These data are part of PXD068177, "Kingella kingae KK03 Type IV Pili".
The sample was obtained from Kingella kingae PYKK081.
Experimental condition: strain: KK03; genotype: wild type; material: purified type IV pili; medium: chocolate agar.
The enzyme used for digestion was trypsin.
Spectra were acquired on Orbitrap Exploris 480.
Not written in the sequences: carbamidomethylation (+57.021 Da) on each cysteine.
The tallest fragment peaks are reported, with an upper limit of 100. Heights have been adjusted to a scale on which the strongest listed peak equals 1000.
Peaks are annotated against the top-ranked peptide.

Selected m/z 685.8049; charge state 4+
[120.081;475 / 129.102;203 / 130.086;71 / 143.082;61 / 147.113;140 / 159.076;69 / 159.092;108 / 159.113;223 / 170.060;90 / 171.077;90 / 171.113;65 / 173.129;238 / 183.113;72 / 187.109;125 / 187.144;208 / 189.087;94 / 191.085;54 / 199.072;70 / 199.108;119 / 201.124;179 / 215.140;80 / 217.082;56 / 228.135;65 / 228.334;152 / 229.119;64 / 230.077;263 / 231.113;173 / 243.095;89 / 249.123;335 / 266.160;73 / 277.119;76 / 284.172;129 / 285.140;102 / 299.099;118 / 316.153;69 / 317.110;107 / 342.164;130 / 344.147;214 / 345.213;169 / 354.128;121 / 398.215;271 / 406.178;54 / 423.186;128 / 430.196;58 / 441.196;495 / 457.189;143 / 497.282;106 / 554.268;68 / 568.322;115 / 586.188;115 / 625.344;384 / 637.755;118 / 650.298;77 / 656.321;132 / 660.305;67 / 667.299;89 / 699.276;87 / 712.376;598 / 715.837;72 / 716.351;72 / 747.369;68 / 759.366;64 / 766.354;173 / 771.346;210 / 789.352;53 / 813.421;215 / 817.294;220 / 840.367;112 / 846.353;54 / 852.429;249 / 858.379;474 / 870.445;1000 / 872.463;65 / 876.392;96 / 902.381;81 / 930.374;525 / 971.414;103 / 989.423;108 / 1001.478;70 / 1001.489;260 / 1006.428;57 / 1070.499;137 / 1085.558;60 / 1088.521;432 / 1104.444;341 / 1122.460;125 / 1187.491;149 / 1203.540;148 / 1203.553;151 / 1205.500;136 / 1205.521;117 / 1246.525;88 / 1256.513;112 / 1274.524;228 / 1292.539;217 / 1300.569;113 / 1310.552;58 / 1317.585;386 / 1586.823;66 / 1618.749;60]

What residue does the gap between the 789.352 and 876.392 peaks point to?
Gap of 87.040 observed, consistent with residue mass 87.032 for serine (S).

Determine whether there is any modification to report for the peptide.
The answer is no.

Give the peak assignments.
120.08 imm(F), 129.10 y1-18, 130.09 y1-17, 147.11 y1, 159.08 internal-GT, 171.08 internal-TS-18, 171.11 internal-AV, 173.13 internal-SL-28, 183.11 internal-SL-18, 189.09 internal-TS, 199.07 internal-DT-18, 201.12 internal-SL, 217.08 internal-DT, 228.14 internal-LN, 230.08 internal-ND, 249.12 a2, 266.16 y2-18, 277.12 b2, 284.17 y2, 299.10 internal-NDS-18, 317.11 internal-NDS, 398.22 y3, 406.18 b3-18, 430.20 internal-SLND, 497.28 y4, 568.32 y5, 625.34 y6, 650.30 y13-18^2, 656.32 b5-18, 712.38 y7, 715.84 y14^2, 759.37 y15^2, 771.35 b6-18, 789.35 b6, 813.42 y8, 852.43 y9-18, 858.38 b7-18, 870.45 y9, 876.39 b7, 989.42 b8-18, 1001.48 y10, 1070.50 y11-18, 1088.52 y11, 1104.44 b9-18, 1122.46 b9, 1203.54 y12, 1205.50 b10-18, 1292.54 b11-18, 1300.57 y13-17, 1310.55 b11, 1317.59 y13, 1618.75 y16

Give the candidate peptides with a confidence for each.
{"EFFLHDSMDTSLNDSMGTSGAVNHK": "99%"}

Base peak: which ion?
For m/z 870.445, the assignment is y9: the last 9 residues (GTSGAVNHK), charge 1+.

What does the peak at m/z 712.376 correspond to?
The peak at m/z 712.376 is the ion y7, which here means the last 7 residues (SGAVNHK), charge 1+.